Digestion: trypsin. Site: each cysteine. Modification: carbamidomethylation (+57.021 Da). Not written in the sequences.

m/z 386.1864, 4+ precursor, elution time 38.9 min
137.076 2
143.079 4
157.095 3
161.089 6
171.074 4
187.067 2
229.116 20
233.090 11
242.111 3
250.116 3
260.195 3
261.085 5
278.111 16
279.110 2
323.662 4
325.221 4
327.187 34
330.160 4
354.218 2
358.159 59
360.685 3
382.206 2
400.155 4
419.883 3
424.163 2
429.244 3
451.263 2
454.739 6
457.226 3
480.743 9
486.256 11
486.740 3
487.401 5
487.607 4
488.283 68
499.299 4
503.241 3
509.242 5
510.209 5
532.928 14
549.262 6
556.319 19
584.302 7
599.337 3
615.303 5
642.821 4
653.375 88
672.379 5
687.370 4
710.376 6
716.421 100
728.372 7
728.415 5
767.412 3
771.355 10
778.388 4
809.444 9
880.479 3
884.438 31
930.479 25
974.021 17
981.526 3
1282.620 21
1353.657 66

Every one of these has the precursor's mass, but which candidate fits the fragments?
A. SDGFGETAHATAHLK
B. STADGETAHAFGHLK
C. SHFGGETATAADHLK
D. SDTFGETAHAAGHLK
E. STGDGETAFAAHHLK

The answer is STADGETAHAFGHLK, option B.

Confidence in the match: confident
Labelled peaks:
161.089 → a2
171.074 → b2-H2O
242.111 → b3-H2O
260.195 → y2
584.302 → y11++
672.379 → y6
809.444 → y7
880.479 → y8
981.526 → y9
1282.620 → y12
1353.657 → y13